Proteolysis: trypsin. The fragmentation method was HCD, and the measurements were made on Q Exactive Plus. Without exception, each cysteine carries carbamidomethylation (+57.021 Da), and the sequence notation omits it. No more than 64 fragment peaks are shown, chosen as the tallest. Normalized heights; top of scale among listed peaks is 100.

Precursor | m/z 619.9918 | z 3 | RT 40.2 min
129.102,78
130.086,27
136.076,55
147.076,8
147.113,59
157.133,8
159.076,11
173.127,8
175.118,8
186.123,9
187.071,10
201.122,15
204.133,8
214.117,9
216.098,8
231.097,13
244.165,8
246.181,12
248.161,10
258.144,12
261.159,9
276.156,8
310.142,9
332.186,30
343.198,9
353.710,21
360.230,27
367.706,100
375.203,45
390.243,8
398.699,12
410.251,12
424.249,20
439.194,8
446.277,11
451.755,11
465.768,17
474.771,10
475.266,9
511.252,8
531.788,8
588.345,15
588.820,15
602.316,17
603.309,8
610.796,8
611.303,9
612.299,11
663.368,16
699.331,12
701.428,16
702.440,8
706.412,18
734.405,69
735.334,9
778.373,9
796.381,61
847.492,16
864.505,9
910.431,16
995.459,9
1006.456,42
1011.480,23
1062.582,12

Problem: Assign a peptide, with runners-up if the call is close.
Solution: HARALNAITNPSTNSYK - 0.99

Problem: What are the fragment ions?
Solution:
mz,ion
147.113,y1
511.252,y4
612.299,y5
699.331,y6
796.381,y7
398.699,y7++
910.431,y8
1011.480,y9
663.368,b6
332.186,b6++
734.405,b7
367.706,b7++
847.492,b8
424.249,b8++
474.771,b9++
1062.582,b10
531.788,b10++
129.102,y1-H2O
130.086,y1-NH3
147.076,y2-NH3++
778.373,y7-H2O
465.768,b9-H2O++
706.412,a7
216.098,internal TN
136.076,imm(Y)

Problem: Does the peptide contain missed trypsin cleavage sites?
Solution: Total missed: 1 (after R3).

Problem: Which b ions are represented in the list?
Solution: b6, b7, b8, b9 and b10.

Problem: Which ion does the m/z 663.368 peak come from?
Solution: The annotation at m/z 663.368 is b6, which stands for the first 6 residues (HARALN), charge 1+.

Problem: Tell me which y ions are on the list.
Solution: y1, y4, y5, y6, y7, y8 and y9.